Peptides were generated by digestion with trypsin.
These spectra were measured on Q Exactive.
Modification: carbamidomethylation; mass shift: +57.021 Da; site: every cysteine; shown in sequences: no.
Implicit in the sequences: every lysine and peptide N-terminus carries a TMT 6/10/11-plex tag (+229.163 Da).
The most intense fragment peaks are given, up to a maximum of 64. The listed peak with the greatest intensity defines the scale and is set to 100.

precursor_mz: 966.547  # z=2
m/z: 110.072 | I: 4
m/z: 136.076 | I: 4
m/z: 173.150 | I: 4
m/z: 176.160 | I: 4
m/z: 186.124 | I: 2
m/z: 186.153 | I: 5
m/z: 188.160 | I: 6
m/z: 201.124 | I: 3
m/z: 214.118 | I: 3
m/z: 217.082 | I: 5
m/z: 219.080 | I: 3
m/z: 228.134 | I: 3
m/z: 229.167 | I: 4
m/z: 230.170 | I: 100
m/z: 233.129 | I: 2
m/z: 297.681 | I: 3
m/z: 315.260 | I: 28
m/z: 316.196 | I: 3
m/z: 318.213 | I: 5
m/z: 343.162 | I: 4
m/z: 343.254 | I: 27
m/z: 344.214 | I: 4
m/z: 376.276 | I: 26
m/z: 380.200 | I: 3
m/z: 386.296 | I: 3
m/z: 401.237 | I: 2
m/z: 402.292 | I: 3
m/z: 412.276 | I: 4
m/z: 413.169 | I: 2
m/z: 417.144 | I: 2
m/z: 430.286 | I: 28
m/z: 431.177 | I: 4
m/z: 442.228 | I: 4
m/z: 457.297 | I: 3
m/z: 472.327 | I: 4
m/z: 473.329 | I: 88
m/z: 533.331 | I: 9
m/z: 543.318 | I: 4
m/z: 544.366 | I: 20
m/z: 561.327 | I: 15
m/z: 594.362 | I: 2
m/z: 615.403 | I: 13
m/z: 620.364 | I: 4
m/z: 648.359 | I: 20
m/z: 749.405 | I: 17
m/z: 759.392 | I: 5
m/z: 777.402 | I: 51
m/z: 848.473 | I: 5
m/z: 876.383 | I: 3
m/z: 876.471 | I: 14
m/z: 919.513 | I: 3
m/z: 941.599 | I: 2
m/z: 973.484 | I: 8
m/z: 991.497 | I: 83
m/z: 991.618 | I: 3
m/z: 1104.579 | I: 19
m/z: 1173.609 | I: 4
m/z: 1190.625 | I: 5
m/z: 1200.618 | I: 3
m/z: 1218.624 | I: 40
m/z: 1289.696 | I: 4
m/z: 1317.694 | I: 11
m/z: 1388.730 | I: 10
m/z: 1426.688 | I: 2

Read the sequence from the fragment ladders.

Precursor neutral mass is 1931.079 Da (m/z 966.547, charge state 2+).

Series: y; read from: C-terminus; start: water plus a proton (19.018):
y1 376.276: +357.258 = K(+229.16)
y2 473.329: +97.053 = P
y3 544.366: +71.037 = A
y4 615.403: +71.037 = A
y? 941.599: +326.196 = a stretch of undetermined residues
Interval from the last y ion to the full peptide (MH+): 990.49 = a stretch of undetermined residues

b series, read from the N-terminus, starting from a proton (1.007):
b1 343.254: +342.247 = L/I with the terminal +229.16
b2 430.286: +87.032 = S
b3 561.327: +131.041 = M
b4 648.359: +87.032 = S
b5 777.402: +129.043 = E
b6 876.471: +99.069 = V
b7 991.497: +115.026 = D
b8 1104.579: +113.082 = L/I
b9 1218.624: +114.045 = N
b10 1317.694: +99.070 = V
b11 1388.730: +71.036 = A
Taking water and the last b ion from MH+ leaves 525.35 = a stretch of undetermined residues

The matching sequence is ISMSEVDLNVAAPK, which has a calculated mass of 1931.080 Da. Caveat: nothing in these steps tells L from I.

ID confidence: high
Ion assignments: 186.124 = int NV-CO, 214.118 = int NV, 217.082 = int SE, 219.080 = int SM, 228.134 = int LN, 230.170 = tag ion, 315.260 = a1, 343.162 = int DLN, 343.254 = b1, 376.276 = y1, 402.292 = a2, 412.276 = b2-H2O, 430.286 = b2, 431.177 = int SEVD, 442.228 = int VDLN, 473.329 = y2, 533.331 = a3, 543.318 = b3-H2O, 544.366 = y3, 561.327 = b3, 615.403 = y4, 620.364 = a4, 648.359 = b4, 749.405 = a5, 759.392 = b5-H2O, 777.402 = b5, 848.473 = a6, 876.471 = b6, 941.599 = y7, 973.484 = b7-H2O, 991.497 = b7, 1104.579 = b8, 1190.625 = a9, 1200.618 = b9-H2O, 1218.624 = b9, 1289.696 = a10, 1317.694 = b10, 1388.730 = b11